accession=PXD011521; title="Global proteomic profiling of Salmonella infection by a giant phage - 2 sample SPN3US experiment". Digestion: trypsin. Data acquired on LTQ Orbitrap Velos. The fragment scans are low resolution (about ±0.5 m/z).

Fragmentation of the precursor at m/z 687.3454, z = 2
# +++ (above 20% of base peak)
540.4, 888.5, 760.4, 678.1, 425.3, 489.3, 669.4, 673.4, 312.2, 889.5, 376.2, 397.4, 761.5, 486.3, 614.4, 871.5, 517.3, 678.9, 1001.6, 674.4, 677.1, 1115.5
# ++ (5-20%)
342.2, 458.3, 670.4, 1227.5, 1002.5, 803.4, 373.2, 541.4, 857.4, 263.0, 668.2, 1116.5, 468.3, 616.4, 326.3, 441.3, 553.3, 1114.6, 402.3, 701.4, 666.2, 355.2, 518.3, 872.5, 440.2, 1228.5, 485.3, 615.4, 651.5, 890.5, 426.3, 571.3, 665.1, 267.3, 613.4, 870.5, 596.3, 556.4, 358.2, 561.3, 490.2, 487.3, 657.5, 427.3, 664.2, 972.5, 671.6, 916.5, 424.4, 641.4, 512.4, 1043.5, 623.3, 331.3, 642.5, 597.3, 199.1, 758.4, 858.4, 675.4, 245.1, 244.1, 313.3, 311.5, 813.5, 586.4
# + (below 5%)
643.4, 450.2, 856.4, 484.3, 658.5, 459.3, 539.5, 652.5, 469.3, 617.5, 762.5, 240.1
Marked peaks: {"331.3": "y3 +AIK", "402.3": "y4 +A", "517.3": "y5 +D", "616.4": "y6 +V", "673.4": "y7 +G", "760.4": "y8 +S", "888.5": "y9 +Q", "1001.6": "y10 +I", "623.3": "y12^2 +DQ(deam)", "244.1": "b3 +AGD", "373.2": "b4 +Q(deam)", "486.3": "b5 +I", "614.4": "b6 +Q", "701.4": "b7 +S", "758.4": "b8 +G", "857.4": "b9 +V", "972.5": "b10 +D", "1043.5": "b11 +A", "1114.6": "b12 +A", "1227.5": "b13 +I", "870.5": "y9-H2O", "871.5": "y9-NH3", "355.2": "b4-H2O", "468.3": "b5-H2O", "596.3": "b6-H2O", "458.3": "a5", "678.1": "precursor-H2O^2", "487.3": "b5 isotope", "518.3": "y5 isotope", "615.4": "b6 isotope", "617.5": "y6 isotope", "674.4": "y7 isotope", "761.5": "y8 isotope", "858.4": "b9 isotope", "872.5": "y9-NH3 isotope", "889.5": "y9 isotope", "1002.5": "y10 isotope", "1228.5": "b13 isotope"}
Peptide: AGDQ(deam)IQSGVDAAIK, 95%
PTMs: deamidation on Q4
Theoretical neutral mass: 1372.6834 Da
Share of listed intensity explained: 47%
Cleavages seen: 12 of 13
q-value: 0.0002
Observed mass: 1372.676 Da
Residues the ladder does not order: A1-G2